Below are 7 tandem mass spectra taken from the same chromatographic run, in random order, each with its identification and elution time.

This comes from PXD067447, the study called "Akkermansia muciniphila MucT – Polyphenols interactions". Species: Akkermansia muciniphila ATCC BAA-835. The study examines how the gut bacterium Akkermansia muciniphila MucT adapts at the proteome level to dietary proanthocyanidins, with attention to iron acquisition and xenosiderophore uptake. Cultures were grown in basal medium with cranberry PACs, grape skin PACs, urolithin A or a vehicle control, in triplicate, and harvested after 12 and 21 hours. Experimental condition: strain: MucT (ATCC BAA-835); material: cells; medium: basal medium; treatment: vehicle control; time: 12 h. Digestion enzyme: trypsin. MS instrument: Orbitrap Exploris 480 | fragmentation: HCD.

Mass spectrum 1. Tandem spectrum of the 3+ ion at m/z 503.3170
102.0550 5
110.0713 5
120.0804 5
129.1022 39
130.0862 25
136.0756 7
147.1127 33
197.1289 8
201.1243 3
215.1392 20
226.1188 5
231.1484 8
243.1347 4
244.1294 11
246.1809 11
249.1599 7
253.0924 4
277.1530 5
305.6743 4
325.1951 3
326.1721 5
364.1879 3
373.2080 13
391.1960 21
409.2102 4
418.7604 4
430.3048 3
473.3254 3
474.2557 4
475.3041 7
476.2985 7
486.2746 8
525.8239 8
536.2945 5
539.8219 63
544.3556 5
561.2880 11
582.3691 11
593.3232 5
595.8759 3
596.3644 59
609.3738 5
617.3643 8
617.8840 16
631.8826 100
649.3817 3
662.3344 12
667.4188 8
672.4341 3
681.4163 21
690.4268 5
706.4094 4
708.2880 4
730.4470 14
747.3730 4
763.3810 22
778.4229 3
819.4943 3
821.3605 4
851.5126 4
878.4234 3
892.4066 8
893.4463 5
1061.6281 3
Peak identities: 147.1127 y1 +K; 246.1809 y2 +V; 430.3048 y4 +LA; 672.4341 y6 +LE; 305.6743 b5^2; 418.7604 b7^2 +LL; 475.3041 b8^2 +L; 539.8219 b9^2 +E; 596.3644 b10^2 +L; 631.8826 b11^2 +A; 681.4163 b12^2 +V; 129.1022 y1-18; 130.0862 y1-17; 215.1392 int. EL-28; 243.1347 int. EL; 102.0550 immonium E
Top candidate: ARRPELLLELAVK
Confidence: 0.99
Retention time: 32.1 min

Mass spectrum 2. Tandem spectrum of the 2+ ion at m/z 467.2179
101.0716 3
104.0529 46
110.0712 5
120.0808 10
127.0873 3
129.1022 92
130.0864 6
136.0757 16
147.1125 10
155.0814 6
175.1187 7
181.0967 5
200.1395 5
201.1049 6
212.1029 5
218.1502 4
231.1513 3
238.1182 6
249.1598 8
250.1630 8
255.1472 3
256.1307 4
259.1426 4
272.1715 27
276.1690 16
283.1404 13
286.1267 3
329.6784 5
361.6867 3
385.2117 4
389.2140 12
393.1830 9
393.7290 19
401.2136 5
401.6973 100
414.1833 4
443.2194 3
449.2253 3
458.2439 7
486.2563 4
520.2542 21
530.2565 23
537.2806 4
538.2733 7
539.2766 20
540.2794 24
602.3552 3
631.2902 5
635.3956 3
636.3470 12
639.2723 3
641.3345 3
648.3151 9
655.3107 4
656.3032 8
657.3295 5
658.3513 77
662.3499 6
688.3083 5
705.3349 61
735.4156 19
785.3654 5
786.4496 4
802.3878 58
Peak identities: 147.1125 y1 +K; 218.1502 y2 +A; 389.2140 y4 +GN; 520.2542 y5 +M; 648.3151 y6 +Q; 705.3349 y7 +G; 802.3878 y8 +P; 401.6973 y8^2; 414.1833 b4; 129.1022 y1-18; 130.0864 y1-17; 200.1395 y2-18; 631.2902 y6-17; 688.3083 y7-17; 785.3654 y8-17; 393.1830 y8-17^2; 201.1049 a2; 127.0873 int. PG-28; 155.0814 int. PG; 283.1404 int. PGQ; 101.0716 immonium Q; 104.0529 immonium M
Top candidate: MPGQMGNAK
Confidence: 0.99
Retention time: 10.3 min

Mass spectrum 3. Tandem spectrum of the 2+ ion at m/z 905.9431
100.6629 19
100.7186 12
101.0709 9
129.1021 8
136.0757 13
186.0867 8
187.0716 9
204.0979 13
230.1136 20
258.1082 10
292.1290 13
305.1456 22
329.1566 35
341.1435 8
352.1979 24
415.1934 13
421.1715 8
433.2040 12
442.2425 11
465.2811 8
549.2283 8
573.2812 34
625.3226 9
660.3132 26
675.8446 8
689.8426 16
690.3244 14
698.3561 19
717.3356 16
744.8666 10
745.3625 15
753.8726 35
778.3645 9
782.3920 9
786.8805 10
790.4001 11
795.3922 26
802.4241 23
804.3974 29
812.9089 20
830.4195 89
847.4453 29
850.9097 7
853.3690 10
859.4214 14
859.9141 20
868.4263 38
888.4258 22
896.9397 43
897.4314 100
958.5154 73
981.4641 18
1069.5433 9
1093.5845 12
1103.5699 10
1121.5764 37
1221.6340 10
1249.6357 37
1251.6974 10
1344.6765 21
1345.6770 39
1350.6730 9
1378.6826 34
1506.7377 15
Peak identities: 204.0979 y2 +QG; 305.1456 y3 +T; 433.2040 y4 +Q; 853.3690 y7 +YQE; 981.4641 y8 +K; 329.1566 b3 +RGD; 442.2425 b4 +L; 573.2812 b5 +M; 660.3132 b6 +S; 717.3356 b7 +G; 830.4195 b8 +L; 958.5154 b9 +K; 1121.5764 b10 +Y; 1249.6357 b11 +Q; 625.3226 b11^2; 1378.6826 b12 +E; 689.8426 b12^2; 1506.7377 b13 +Q; 753.8726 b13^2; 804.3974 b14^2 +T; 868.4263 b15^2 +Q; 186.0867 y2-18; 187.0716 y2-17; 415.1934 y4-18; 1103.5699 b10-18; 744.8666 b13-18^2; 745.3625 b13-17^2; 795.3922 b14-18^2; 859.4214 b15-18^2; 859.9141 b15-17^2; 802.4241 a8; 1093.5845 a10; 1221.6340 a11; 896.9397 precursor-18^2; 897.4314 precursor-17^2; 230.1136 int. QT; 258.1082 int. QE; 292.1290 int. YQ; 421.1715 int. YQE; 549.2283 int. YQEQ; 101.0709 immonium Q; 136.0757 immonium Y
Top candidate: RGDLMSGLKYQEQTQG
Confidence: 0.99
Retention time: 22.7 min

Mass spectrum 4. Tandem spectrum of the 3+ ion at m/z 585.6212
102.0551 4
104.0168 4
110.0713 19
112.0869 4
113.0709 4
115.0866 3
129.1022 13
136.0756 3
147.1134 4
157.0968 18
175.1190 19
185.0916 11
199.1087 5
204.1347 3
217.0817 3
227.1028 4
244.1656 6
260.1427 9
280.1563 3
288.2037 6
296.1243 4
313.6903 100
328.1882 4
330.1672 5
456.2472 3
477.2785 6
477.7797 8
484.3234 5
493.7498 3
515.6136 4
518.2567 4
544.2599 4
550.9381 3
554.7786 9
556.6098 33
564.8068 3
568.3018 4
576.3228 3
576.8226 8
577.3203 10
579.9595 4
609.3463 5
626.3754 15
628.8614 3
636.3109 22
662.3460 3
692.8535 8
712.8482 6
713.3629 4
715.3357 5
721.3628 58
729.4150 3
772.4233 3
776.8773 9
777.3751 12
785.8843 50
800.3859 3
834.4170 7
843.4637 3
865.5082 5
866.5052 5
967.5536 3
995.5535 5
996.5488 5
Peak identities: 175.1190 y1 +R; 280.1563 y4^2 +NRN; 554.7786 y8^2; 636.3109 y9^2 +Y; 692.8535 y10^2 +L; 721.3628 y11^2 +G; 785.8843 y12^2 +E; 834.4170 y13^2 +P; 556.6098 y13^3; 185.0916 b2 +SP; 712.8482 y11-17^2; 776.8773 y12-18^2; 777.3751 y12-17^2; 296.1243 b3-18; 157.0968 a2; 102.0551 immonium E; 112.0869 immonium R-17; 136.0756 immonium Y
Top candidate: SPEGLYYKEENRNR
Confidence: 0.99
Retention time: 13.6 min

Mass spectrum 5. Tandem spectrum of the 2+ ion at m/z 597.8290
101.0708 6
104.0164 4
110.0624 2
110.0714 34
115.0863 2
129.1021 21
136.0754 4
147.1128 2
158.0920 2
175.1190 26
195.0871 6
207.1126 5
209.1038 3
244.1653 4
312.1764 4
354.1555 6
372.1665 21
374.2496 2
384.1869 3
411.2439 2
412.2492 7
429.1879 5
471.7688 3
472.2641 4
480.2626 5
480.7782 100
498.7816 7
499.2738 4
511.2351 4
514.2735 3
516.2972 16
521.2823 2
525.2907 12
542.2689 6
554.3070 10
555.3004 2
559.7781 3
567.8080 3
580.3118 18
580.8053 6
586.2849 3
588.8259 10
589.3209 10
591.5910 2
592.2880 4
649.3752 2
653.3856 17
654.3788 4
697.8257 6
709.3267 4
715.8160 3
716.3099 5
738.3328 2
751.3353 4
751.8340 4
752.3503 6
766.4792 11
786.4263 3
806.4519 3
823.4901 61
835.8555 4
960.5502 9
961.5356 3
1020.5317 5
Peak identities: 175.1190 y1 +R; 312.1764 y2 +H; 411.2439 y3 +V; 525.2907 y4 +N; 653.3856 y5 +K; 823.4901 y7 +GL; 412.2492 y7^2; 960.5502 y8 +H; 480.7782 y8^2; 516.2972 y9^2 +A; 372.1665 b3 +YAH; 429.1879 b4 +G; 542.2689 b5 +L; 1020.5317 b9; 158.0920 y1-17; 472.2641 y8-17^2; 354.1555 b3-18; 207.1126 a2; 514.2735 a5; 588.8259 precursor-18^2; 589.3209 precursor-17^2; 195.0871 int. HG; 209.1038 int. AH; 110.0714 immonium H; 136.0754 immonium Y
Top candidate: YAHGLKNVHR
Confidence: 0.99
Retention time: 7.5 min

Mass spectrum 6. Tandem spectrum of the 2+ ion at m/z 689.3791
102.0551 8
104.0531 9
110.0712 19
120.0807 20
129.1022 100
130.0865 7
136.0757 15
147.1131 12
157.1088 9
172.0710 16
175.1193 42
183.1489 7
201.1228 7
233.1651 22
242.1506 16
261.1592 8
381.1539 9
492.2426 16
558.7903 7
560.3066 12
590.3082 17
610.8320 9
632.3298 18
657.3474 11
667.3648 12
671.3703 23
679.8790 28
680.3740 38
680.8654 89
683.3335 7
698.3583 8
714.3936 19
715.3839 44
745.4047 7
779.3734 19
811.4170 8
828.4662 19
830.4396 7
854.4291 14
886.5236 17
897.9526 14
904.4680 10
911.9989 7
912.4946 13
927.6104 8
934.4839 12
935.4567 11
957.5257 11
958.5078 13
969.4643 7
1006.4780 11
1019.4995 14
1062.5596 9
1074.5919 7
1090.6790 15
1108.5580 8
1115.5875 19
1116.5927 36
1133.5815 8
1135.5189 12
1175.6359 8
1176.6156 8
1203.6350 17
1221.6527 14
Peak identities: 175.1193 y1 +R; 492.2426 y4 +TSE; 1108.5580 y9; 1221.6527 y10 +I; 886.5236 b7; 1074.5919 b9 +TS; 1203.6350 b10 +E; 157.1088 y1-18; 680.3740 precursor-18^2; 680.8654 precursor-17^2; 102.0551 immonium E; 120.0807 immonium F
Top candidate: RIIQFVETSER
Confidence: 0.99
Retention time: 22.3 min

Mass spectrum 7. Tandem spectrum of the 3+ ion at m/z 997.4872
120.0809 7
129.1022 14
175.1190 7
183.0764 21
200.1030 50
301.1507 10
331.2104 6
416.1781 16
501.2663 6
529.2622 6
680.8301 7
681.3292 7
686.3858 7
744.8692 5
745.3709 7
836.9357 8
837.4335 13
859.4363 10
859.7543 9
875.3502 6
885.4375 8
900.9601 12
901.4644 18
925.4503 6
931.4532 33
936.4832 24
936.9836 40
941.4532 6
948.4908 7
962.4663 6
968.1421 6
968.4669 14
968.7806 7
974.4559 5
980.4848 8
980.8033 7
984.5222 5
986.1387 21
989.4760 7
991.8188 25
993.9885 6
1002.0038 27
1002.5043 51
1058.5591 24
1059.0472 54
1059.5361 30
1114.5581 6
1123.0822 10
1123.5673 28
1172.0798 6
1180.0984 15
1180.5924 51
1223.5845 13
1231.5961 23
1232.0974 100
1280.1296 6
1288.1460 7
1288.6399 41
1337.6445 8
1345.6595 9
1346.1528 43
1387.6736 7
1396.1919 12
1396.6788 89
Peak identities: 175.1190 y1 +R; 331.2104 y3 +VG; 680.8301 y12^2; 744.8692 y13^2 +K; 836.9357 y15^2 +AL; 900.9601 y16^2 +Q; 936.4832 y17^2 +A; 1002.0038 y18^2 +M; 1058.5591 y19^2 +L; 1123.0822 y20^2 +E; 1180.0984 y21^2 +N; 1231.5961 y22^2 +C; 1288.1460 y23^2 +L; 1345.6595 y24^2 +D; 1396.1919 y25^2 +T; 200.1030 b2 +AQ; 301.1507 b3 +T; 416.1781 b4 +D; 529.2622 b5 +L; 875.3502 b8 +CNE; 885.4375 y8-18; 1114.5581 y20-17^2; 1387.6736 y25-17^2; 183.0764 b2-17; 501.2663 a5; 991.8188 precursor-17^3; 681.3292 y12^2 13C; 745.3709 y13^2 13C; 837.4335 y15^2 13C; 901.4644 y16^2 13C; 936.9836 y17^2 13C; 1002.5043 y18^2 13C
Top candidate: AQTDLCNELMAQALKAQEEGRTEEVGR
Confidence: 0.99
Retention time: 38.7 min